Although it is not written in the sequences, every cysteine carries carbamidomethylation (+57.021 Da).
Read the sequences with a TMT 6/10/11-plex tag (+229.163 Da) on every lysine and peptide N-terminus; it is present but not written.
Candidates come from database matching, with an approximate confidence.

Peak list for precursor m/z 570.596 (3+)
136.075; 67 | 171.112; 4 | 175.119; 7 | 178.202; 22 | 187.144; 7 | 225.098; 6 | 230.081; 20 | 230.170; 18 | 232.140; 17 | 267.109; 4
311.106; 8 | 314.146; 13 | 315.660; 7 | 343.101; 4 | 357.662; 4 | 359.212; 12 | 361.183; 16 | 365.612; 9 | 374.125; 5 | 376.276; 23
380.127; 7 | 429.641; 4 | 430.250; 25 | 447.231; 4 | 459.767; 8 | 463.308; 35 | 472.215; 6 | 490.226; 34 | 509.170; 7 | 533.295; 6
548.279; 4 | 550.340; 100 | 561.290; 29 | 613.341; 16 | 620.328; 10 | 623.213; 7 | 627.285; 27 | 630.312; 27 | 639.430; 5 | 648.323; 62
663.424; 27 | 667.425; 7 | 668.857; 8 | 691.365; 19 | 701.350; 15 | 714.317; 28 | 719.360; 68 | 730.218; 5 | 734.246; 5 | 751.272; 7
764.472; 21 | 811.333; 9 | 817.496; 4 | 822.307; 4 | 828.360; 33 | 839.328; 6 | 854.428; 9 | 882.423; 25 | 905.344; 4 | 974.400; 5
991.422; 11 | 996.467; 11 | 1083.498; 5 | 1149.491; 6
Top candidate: EAMSAYNSHEEGR, probability 99%
Mods: only the fixed ones
Elemental formula: C67[13C]4H109N20[15N]O26S
Calculated mass: 1708.7678 Da
Explained intensity: 61%
Bonds covered: 12 of 12
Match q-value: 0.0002
Organism: Mus musculus
Order not shown by the fragments: none
Peak labels:
* 136.08 = imm(Y)
* 175.12 = y1
* 225.10 = internal-SH
* 230.17 = whole tag
* 232.14 = y2
* 267.11 = internal-HE
* 314.15 = y5^2
* 357.66 = y6^2
* 359.21 = b1
* 361.18 = y3
* 430.25 = b2
* 472.22 = y4-18
* 490.23 = y4
* 533.30 = a3
* 561.29 = b3
* 620.33 = a4
* 627.29 = y5
* 630.31 = b4-18
* 648.32 = b4
* 691.37 = a5
* 701.35 = b5-18
* 714.32 = y6
* 719.36 = b5
* 811.33 = y7-17
* 828.36 = y7
* 854.43 = a6
* 882.42 = b6
* 974.40 = y8-17
* 991.42 = y8
* 996.47 = b7
* 1083.50 = b8
* 1149.49 = y10

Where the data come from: The material is from Mus musculus. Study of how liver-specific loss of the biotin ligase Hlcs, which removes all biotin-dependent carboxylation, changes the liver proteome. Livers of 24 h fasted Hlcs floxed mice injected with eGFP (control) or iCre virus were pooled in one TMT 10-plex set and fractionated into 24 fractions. Sample details: run type: fraction series; material: liver; genotype: Hlcs floxed; time: 24 h fasted; tmt mix: eGFP-injected control and iCre-injected Hlcs liver knockout; fraction: 7. Enzymatic digestion was performed using trypsin. Recorded with HCD fragmentation (instrument: Orbitrap Fusion Lumos).